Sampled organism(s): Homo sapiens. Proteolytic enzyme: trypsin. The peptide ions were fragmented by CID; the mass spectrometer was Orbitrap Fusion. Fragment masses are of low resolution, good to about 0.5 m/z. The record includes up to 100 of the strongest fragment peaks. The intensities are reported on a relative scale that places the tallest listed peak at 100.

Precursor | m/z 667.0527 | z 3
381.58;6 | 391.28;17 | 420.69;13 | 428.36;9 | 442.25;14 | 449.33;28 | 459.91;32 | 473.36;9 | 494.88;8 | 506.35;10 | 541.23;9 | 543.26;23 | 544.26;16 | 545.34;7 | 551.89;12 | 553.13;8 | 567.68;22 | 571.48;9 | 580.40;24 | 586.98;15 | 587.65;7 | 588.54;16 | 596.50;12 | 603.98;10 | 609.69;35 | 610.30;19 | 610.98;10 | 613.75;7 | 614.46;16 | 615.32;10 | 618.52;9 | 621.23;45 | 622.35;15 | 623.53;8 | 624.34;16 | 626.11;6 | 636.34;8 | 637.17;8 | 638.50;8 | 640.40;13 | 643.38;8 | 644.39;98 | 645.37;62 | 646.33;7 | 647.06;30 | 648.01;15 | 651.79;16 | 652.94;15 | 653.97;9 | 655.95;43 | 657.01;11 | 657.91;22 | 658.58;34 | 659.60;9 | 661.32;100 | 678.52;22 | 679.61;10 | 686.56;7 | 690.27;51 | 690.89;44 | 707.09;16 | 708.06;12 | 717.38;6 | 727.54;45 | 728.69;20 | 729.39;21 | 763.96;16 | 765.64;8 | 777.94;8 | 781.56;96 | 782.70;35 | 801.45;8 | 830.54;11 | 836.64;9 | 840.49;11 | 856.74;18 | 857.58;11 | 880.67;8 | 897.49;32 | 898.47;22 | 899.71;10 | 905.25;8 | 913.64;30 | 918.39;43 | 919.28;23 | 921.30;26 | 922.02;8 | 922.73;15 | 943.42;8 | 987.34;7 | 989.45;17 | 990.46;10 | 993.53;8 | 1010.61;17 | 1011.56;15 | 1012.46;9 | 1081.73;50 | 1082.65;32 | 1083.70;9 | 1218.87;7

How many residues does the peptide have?
The peptide has 17 residues.

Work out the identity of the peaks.
473.36 → y4
644.39 → y6
781.56 → y7
918.39 → y8
459.91 → y8++
989.45 → y9
580.40 → y11++
637.17 → y12++
428.36 → b2
614.46 → b4
727.54 → b5
840.49 → b6
897.49 → b7
1010.61 → b8
1081.73 → b9
1218.87 → b10
678.52 → b11++
707.09 → b12++
763.96 → b13++
856.74 → b15++
596.50 → b4-H2O
661.32 → precursor-H2O+++
728.69 → b5 isotope
782.70 → y7 isotope
898.47 → b7 isotope
919.28 → y8 isotope
990.46 → y9 isotope
1082.65 → b9 isotope

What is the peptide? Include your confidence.
[TMT6plex]-VVDAILGLAHHGNGQLR
Certainty: almost certain
Other candidates: none in contention

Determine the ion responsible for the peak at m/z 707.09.
m/z 707.09 corresponds to b12++, i.e. the first 12 residues (VVDAILGLAHHG), charge 2+.

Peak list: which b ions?
b2, b4, b5, b6, b7, b8, b9, b10, b11, b12, b13 and b15.